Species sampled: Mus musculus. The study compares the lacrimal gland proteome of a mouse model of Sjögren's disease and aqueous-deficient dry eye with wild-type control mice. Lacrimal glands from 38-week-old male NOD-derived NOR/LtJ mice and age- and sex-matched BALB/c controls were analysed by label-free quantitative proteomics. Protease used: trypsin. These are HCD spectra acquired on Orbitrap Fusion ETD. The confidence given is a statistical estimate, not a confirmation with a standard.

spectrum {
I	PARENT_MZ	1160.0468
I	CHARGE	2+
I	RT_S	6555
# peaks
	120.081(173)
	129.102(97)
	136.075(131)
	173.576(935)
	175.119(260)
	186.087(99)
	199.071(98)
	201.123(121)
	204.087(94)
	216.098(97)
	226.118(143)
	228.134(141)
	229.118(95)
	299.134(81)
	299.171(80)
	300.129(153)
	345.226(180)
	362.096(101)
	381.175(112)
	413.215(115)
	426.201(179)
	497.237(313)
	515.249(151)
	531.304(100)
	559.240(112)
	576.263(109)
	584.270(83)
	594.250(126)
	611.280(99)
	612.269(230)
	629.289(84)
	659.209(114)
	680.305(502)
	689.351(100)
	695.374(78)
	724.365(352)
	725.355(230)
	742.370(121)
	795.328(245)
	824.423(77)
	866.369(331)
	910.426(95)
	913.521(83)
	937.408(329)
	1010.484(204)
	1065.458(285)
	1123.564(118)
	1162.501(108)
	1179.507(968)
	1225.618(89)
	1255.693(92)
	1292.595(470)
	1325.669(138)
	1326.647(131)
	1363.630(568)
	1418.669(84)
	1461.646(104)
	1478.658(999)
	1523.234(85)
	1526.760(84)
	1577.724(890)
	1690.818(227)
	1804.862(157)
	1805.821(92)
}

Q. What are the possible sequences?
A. ESLNANIVDAINQAADC(mmts)WGIR - high

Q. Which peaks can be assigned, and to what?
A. 1478.658 y13, 1179.507 y10, 1577.724 y14, 1363.630 y12, 680.305 y5, 1292.595 y11, 724.365 b7-18, 866.369 y7, 937.408 y8, 497.237 b5-18, 1065.458 y9, 175.119 y1, 795.328 y6, 612.269 b6-17, 725.355 b7-17, 1690.818 y15, 1010.484 b10-17, 345.226 y3, 426.201 b4-18, 1804.862 y16, 300.129 NAN internal, 515.249 b5, 228.134 LN internal, 201.123 SL internal, 742.370 b7, 1123.564 b11-17, 413.215 LNAN internal, 1461.646 y13-17, 531.304 y4, 611.280 b6-18, 186.087 NA internal, 199.071 b2-18, 629.289 b6, 299.171 LNA internal, 824.423 b8-17

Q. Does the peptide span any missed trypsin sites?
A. None were missed.

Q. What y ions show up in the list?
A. y1, y3, y4, y5, y6, y7, y8, y9, y10, y11, y12, y13, y14, y15 and y16.

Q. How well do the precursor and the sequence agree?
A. The theoretical m/z is 1160.0465, which gives an error of +0.3 ppm.